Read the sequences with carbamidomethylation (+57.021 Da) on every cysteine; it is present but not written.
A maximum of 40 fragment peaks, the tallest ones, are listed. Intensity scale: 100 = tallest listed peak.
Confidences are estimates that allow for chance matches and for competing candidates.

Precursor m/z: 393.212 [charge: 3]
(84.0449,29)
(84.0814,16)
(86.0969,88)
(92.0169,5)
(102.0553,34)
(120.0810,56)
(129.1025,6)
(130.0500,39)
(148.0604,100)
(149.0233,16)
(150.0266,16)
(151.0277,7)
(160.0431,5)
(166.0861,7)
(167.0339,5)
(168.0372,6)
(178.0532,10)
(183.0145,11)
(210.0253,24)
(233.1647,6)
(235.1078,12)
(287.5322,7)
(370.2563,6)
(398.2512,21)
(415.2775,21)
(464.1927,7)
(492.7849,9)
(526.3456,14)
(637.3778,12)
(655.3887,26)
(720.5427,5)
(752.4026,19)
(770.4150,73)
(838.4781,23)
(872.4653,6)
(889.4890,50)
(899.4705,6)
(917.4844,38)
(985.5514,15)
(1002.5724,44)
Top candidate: RLGAKEDFLE (confidence 99%)
Modified residues: none
Chemical formula: C52H84N14O17
Calculated mass: 1176.6139 Da
Backbone bonds with an ion: 6 of 9
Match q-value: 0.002
Protein's organism: Homo sapiens
Neutral mass: 1176.614 Da
Specificity: one end was not made by the enzyme
Order not fixed by the main ion series: R1-A4
Annotated peaks:
(84.0449,29) [imm. E-H2O]
(84.0814,16) [imm. K-NH3]
(86.0969,88) [imm. L/I]
(92.0169,5) [n/a]
(102.0553,34) [imm. E]
(120.0810,56) [imm. F]
(129.1025,6) [n/a]
(130.0500,39) [y1-H2O]
(148.0604,100) [y1]
(149.0233,16) [n/a]
(150.0266,16) [n/a]
(151.0277,7) [n/a]
(160.0431,5) [n/a]
(166.0861,7) [n/a]
(167.0339,5) [n/a]
(168.0372,6) [n/a]
(178.0532,10) [n/a]
(183.0145,11) [n/a]
(210.0253,24) [n/a]
(233.1647,6) [n/a]
(235.1078,12) [n/a]
(287.5322,7) [n/a]
(370.2563,6) [a4]
(398.2512,21) [b4]
(415.2775,21) [n/a]
(464.1927,7) [n/a]
(492.7849,9) [n/a]
(526.3456,14) [b5]
(637.3778,12) [b6-H2O]
(655.3887,26) [b6]
(720.5427,5) [n/a]
(752.4026,19) [b7-H2O]
(770.4150,73) [b7]
(838.4781,23) [n/a]
(872.4653,6) [n/a]
(889.4890,50) [a8]
(899.4705,6) [b8-H2O]
(917.4844,38) [b8]
(985.5514,15) [n/a]
(1002.5724,44) [n/a]

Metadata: Sample species: Homo sapiens. Affinity- and ion-exchange-purified Sgk3 was reduced, alkylated with iodoacetamide, digested with GluC in urea/ammonium bicarbonate, and desalted on C18 stagetips. Nano-LC on a C18 column with a 60 min gradient, then data-dependent HCD on a Q Exactive HF or HF-X. Sample conditions: strain: Sf9 insect cells (expression host); material: purified recombinant Sgk3 protein; extract: GluC digest. Enzyme: Glu-C. Peaks come from MaxQuant's processed lists, in which most multiply charged fragments are given as 1+.